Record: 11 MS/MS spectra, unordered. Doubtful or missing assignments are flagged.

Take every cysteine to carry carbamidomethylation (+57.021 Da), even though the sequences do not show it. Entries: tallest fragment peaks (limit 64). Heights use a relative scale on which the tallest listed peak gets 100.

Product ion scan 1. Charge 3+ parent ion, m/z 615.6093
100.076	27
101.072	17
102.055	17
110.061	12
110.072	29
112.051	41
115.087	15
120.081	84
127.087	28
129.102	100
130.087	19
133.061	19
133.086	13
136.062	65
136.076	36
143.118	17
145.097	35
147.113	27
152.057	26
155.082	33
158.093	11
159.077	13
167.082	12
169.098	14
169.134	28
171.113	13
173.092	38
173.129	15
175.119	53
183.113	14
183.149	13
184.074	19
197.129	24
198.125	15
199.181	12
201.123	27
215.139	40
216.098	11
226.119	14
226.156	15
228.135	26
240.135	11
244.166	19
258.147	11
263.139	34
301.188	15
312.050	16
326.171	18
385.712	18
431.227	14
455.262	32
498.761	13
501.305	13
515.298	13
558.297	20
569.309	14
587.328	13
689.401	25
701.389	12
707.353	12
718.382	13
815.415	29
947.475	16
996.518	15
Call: SQS[Phospho]RS[Phospho]PGPGAAPLQGFK
Certainty: 0.75
Also possible: S[Phospho]QSRS[Phospho]PGPGAAPLQGFK (confidence 0.15); something unlisted (confidence 0.10)
Fragment assignments, taking the likeliest candidate: y1-H2O at 129.102 | immonium F at 120.081 | y1 at 147.113 | y6 at 689.401 | y1-NH3 at 130.087 | immonium Q at 101.072 | y4++ at 240.135 | b2 at 216.098

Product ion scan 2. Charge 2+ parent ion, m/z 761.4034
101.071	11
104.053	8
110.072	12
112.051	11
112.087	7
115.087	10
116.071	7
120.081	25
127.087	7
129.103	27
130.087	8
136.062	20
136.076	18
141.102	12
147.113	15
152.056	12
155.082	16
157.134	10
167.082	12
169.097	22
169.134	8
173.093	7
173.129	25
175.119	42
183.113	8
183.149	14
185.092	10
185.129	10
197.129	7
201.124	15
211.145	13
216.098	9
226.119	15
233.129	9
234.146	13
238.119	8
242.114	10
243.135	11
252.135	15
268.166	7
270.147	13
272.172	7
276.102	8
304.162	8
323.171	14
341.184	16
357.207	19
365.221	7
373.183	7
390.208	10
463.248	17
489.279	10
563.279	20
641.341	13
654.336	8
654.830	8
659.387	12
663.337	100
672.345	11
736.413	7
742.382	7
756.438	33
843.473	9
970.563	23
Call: LPATAPVS[Phospho]SASILSK
Certainty: 0.30
Also possible: LPATAPVSS[Phospho]ASILSK (confidence 0.25); LPATAPVSSAS[Phospho]ILSK (confidence 0.20); LPAT[Phospho]APVSSASILSK (confidence 0.10)
Fragment assignments, taking the likeliest candidate: y1-H2O at 129.103 | y10-H3PO4 at 970.563 | y1 at 147.113 | a2 at 183.149 | y2 at 234.146 | b2 at 211.145 | y1-NH3 at 130.087 | b4-H2O at 365.221

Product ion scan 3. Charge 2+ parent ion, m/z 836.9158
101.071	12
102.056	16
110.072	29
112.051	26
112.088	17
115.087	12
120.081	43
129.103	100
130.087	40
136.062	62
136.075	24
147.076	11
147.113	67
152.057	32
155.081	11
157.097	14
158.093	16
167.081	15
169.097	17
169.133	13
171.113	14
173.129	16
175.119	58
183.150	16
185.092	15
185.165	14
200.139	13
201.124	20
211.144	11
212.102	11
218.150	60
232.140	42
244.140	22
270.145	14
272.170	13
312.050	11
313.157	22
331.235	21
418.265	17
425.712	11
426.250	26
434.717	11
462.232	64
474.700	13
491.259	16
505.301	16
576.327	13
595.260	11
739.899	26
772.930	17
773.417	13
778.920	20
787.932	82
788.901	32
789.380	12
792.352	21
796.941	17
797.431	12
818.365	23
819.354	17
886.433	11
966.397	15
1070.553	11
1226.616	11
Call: RSS[Phospho]IASQSSLASSLAK
Certainty: 0.85
Also possible: RS[Phospho]SIASQSSLASSLAK (confidence 0.10)
Fragment assignments, taking the likeliest candidate: y1-H2O at 129.103 | p-H3PO4++ at 787.932 | y1 at 147.113 | y2 at 218.150 | y1-NH3 at 130.087 | b4-H3PO4 at 426.250 | b3-H3PO4 at 313.157 | b2 at 244.140 | b7-H2O at 792.352 | y3 at 331.235 | y2-NH3 at 201.124 | y4 at 418.265 | immonium R-NH3 at 112.088 | y5 at 505.301 | b9-H2O at 966.397 | y2-H2O at 200.139 | y6 at 576.327 | immonium Q at 101.071 | b9-H3PO4 at 886.433 | b11-H3PO4 at 1070.553 | b5 at 595.260

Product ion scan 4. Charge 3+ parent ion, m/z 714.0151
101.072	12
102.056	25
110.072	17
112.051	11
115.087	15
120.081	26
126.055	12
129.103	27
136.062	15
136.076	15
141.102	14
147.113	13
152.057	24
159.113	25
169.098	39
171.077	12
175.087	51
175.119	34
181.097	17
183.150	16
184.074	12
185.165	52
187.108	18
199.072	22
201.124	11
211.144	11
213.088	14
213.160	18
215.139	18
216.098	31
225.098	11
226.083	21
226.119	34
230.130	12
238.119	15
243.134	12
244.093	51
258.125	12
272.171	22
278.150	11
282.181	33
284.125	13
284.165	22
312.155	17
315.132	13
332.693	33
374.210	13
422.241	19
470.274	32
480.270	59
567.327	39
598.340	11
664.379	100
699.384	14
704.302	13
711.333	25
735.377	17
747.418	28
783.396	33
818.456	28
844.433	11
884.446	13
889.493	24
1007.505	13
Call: NEADPALLESLAAT[Phospho]PPPPTR
Certainty: 0.99
Fragment assignments: y6 at 664.379 | b2 at 244.093 | y5 at 567.327 | y1 at 175.119 | PAL internal at 282.181 | y6++ at 332.693 | y4 at 470.274 | a2 at 216.098 | y8-H3PO4 at 818.456 | y7-H3PO4 at 747.418 | b7 at 711.333 | immonium E at 102.056 | y9-H3PO4 at 889.493 | y5++ at 284.165 | b2-H2O at 226.083 | y7-H3PO4++ at 374.210 | b3 at 315.132 | ADP internal at 284.125

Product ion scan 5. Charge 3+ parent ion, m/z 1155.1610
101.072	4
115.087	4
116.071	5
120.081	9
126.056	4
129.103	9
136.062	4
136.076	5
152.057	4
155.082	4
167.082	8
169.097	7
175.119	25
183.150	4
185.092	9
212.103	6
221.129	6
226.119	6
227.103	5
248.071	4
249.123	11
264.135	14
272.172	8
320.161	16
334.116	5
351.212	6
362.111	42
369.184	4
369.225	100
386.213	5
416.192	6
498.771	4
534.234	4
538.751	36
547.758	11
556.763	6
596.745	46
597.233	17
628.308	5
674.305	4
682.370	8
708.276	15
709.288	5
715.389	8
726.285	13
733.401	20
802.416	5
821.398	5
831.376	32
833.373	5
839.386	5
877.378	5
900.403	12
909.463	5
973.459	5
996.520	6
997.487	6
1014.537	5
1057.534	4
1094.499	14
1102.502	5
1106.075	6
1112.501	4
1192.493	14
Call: TFALSDGFVGTDPSPSSCSSSALPPS[Phospho]PPST[Phospho]PPR
Certainty: 0.55
Also possible: TFALSDGFVGTDPSPSSCSSSALPPS[Phospho]PPS[Phospho]TPPR (confidence 0.35)
Fragment assignments, taking the likeliest candidate: y3 at 369.225 | y10++ at 596.745 | PPS[Phospho] internal at 362.111 | y7 at 831.376 | y1 at 175.119 | y7-H3PO4 at 733.401 | b3 at 320.161 | y10-H3PO4 at 1094.499 | y8-H3PO4 at 900.403 | y10-H3PO4++ at 547.758 | b2 at 249.123 | immonium F at 120.081 | PS internal at 185.092 | PS-H2O internal at 167.082 | y2 at 272.172 | y7++ at 416.192 | a2 at 221.129 | y3-H2O at 351.212 | b8 at 839.386 | SC internal at 248.071

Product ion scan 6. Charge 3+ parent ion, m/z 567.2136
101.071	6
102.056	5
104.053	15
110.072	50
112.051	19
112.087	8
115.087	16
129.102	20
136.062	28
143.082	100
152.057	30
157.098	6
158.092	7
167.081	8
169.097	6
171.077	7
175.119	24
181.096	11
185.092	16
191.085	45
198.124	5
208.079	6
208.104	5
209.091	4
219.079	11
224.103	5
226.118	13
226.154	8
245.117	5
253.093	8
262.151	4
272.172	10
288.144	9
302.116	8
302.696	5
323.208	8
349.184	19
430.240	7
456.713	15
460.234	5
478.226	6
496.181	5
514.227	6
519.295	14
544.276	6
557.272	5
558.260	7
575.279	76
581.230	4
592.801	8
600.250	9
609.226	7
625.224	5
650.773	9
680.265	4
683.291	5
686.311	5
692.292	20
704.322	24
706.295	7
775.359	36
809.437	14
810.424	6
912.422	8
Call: SMT[Phospho]TGDDHAEPESSR
Certainty: 0.95
Fragment assignments: y5 at 575.279 | immonium H at 110.072 | a2 at 191.085 | y7 at 775.359 | y1 at 175.119 | y6 at 704.322 | y13-H3PO4++ at 692.292 | y3 at 349.184 | y8++ at 456.713 | immonium M at 104.053 | b2 at 219.079 | y11++ at 600.250 | y12++ at 650.773 | y5++ at 288.144 | y8 at 912.422 | b3-H3PO4 at 302.116 | DH internal at 253.093 | immonium R-NH3 at 112.087 | y1-NH3 at 158.092 | y4 at 478.226 | y9++ at 514.227 | immonium E at 102.056 | y6-H2O at 686.311 | y5-H2O at 557.272 | y2 at 262.151

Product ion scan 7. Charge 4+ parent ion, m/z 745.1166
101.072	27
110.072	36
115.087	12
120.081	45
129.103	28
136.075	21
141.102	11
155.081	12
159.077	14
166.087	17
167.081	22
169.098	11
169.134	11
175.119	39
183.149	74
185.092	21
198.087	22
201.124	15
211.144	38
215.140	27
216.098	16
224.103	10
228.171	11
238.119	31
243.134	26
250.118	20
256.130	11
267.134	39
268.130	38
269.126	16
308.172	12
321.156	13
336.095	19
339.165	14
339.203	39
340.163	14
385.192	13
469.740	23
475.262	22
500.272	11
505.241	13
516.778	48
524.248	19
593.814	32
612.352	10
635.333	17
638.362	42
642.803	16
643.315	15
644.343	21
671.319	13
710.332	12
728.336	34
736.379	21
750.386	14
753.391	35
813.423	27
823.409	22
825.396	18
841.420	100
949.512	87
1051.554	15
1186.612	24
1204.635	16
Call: LGHSEFGLPIQSAAPSTPGT[Phospho]PVDSTFKR
Certainty: 0.98
Fragment assignments: b8 at 841.420 | y8 at 949.512 | LP-CO internal at 183.149 | y9-H3PO4++ at 516.778 | immonium F at 120.081 | y5 at 638.362 | PIQ internal at 339.203 | y1 at 175.119 | LP internal at 211.144 | immonium H at 110.072 | y6 at 753.391 | b7 at 728.336 | y11-H3PO4++ at 593.814 | APS-H2O internal at 238.119 | immonium Q at 101.072 | a8 at 813.423 | y11-H3PO4 at 1186.612 | b9++ at 469.740 | b8-H2O at 823.409 | QS-H2O internal at 198.087 | PS-H2O internal at 167.081 | y8++ at 475.262 | y14-H3PO4++ at 736.379 | y12-H3PO4++ at 644.343 | PS internal at 185.092 | b5 at 524.248 | PGT[Phospho] internal at 336.095 | y11++ at 642.803 | QS internal at 216.098 | b10 at 1051.554 | SA internal at 159.077 | b6 at 671.319 | b3 at 308.172 | PG internal at 155.081 | b7-H2O at 710.332 | APS internal at 256.130 | AP-CO internal at 141.102 | AP internal at 169.098

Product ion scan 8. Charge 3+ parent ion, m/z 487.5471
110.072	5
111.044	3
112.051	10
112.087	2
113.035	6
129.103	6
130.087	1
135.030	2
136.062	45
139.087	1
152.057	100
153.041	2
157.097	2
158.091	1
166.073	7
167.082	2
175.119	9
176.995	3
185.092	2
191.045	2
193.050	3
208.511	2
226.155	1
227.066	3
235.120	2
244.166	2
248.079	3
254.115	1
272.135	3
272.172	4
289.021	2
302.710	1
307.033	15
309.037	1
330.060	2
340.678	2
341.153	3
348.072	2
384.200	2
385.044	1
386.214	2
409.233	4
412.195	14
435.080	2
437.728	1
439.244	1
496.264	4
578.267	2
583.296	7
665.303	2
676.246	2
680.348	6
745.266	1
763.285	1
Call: RDS[Phospho]APSSPSSPHR
Certainty: 0.95
Fragment assignments: b4-H3PO4 at 412.195 | y1 at 175.119 | y5 at 583.296 | y6 at 680.348 | immonium H at 110.072 | y3 at 409.233 | y4 at 496.264 | b3-H3PO4 at 341.153 | b2 at 272.135 | y6++ at 340.678 | b6-H2O at 676.246 | immonium R-NH3 at 112.087 | b7-H2O at 763.285 | y1-NH3 at 158.091

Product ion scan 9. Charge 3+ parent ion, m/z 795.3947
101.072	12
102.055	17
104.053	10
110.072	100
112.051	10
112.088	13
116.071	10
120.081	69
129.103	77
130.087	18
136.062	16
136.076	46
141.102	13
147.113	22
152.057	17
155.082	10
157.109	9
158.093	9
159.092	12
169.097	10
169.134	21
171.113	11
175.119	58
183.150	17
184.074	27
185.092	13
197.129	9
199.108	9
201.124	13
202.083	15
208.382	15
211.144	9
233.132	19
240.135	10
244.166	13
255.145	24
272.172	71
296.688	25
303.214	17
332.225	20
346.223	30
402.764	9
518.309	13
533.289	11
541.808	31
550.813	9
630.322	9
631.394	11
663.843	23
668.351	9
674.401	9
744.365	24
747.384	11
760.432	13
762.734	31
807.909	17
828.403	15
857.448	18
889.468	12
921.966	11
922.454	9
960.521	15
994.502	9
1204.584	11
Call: LRRPS[Phospho]VLYDEDAEEIFVPR
Certainty: 0.99
Fragment assignments: y2 at 272.172 | immonium F at 120.081 | y1 at 175.119 | immonium Y at 136.076 | p-H3PO4+++ at 762.734 | b9-H3PO4++ at 541.808 | b6-H3PO4++ at 346.223 | b5-H3PO4++ at 296.688 | y2-NH3 at 255.145 | b11-H3PO4++ at 663.843 | VP-CO internal at 169.134 | immonium E at 102.055 | y8 at 960.521 | b14-H3PO4++ at 828.403 | y4 at 518.309 | y6 at 760.432 | immonium R-NH3 at 112.088 | y5 at 631.394 | y10 at 1204.584 | b8++ at 533.289 | VP internal at 197.129 | b7-H3PO4++ at 402.764 | y1-H2O at 157.109 | y1-NH3 at 158.093

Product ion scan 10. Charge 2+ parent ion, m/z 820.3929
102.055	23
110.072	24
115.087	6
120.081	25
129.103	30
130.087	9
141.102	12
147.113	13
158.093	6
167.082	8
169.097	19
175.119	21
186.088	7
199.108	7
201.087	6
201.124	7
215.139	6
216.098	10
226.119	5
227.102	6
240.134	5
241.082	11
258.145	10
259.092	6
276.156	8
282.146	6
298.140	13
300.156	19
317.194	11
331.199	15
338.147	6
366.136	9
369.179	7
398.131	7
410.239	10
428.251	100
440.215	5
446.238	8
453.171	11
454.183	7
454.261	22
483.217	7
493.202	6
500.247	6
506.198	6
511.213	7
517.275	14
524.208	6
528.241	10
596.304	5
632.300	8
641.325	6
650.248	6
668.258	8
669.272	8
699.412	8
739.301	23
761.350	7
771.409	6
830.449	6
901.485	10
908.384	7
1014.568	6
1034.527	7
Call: GSSS[Phospho]NLLAMGTLPPSK
Certainty: 0.45
Also possible: GSS[Phospho]SNLLAMGTLPPSK (confidence 0.30); GS[Phospho]SSNLLAMGTLPPSK (confidence 0.15)
Fragment assignments, taking the likeliest candidate: y4 at 428.251 | y1-H2O at 129.103 | b7 at 739.301 | y3 at 331.199 | y1 at 147.113 | b6-H3PO4 at 528.241 | y9 at 901.485 | y4-H2O at 410.239 | y1-NH3 at 130.087 | y7 at 699.412 | y8 at 830.449 | y10 at 1014.568 | PPS internal at 282.146 | p-H3PO4++ at 771.409 | b7-H3PO4 at 641.325

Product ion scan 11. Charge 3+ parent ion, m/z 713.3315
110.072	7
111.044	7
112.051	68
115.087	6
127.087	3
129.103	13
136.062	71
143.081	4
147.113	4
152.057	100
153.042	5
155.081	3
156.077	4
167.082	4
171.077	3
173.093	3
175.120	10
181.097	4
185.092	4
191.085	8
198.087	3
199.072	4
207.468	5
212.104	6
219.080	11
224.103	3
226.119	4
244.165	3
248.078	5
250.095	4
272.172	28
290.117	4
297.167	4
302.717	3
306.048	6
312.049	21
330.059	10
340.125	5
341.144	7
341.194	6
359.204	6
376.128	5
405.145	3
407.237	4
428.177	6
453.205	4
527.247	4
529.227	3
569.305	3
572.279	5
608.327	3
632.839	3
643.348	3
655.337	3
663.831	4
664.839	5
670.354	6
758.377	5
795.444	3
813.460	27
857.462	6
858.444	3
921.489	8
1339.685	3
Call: AASESTAT[Phospho]PSENVPTQKPSR
Certainty: 0.40
Also possible: AAS[Phospho]ESTATPSENVPTQKPSR (confidence 0.35); AASES[Phospho]TATPSENVPTQKPSR (confidence 0.10); something unlisted (confidence 0.15)
Fragment assignments, taking the likeliest candidate: y7 at 813.460 | y1 at 175.120 | b4-H2O at 341.144 | y3 at 359.204 | b5-H2O at 428.177 | y3-H2O at 341.194 | b3-H2O at 212.104 | y12++ at 670.354 | a2 at 115.087 | y7++ at 407.237 | b2 at 143.081 | y10-H2O++ at 569.305 | y7-H2O at 795.444 | b6-H2O at 529.227 | y12 at 1339.685

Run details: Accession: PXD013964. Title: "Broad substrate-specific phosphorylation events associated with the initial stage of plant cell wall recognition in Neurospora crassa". Material from Neurospora crassa was analysed. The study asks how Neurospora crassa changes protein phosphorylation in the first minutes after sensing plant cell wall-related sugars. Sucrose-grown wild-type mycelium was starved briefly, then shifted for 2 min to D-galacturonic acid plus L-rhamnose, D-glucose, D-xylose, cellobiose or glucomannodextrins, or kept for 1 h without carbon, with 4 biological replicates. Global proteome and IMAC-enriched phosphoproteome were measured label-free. Enzymatic digestion was performed using trypsin. Measurements were performed with Q Exactive as the instrument.